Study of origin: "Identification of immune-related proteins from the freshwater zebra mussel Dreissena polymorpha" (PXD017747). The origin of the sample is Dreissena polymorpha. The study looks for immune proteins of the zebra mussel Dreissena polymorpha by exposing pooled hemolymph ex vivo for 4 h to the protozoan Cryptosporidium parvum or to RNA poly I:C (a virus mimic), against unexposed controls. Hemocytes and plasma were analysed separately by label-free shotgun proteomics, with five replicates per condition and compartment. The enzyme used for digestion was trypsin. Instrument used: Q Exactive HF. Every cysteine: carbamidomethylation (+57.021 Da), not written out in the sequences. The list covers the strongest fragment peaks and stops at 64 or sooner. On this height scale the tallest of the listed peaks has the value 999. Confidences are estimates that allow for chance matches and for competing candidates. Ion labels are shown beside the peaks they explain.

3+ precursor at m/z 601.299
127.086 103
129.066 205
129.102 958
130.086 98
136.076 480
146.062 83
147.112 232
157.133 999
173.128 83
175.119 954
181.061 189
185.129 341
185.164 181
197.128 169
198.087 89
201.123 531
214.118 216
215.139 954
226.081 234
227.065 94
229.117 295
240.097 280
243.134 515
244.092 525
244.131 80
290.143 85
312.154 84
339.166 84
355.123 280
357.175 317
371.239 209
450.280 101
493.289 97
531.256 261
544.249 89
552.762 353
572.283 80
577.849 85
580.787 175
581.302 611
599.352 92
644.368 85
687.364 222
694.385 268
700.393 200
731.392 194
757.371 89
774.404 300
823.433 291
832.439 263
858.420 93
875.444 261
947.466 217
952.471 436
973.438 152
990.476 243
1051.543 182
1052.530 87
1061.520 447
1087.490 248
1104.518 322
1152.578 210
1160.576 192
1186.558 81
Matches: not identified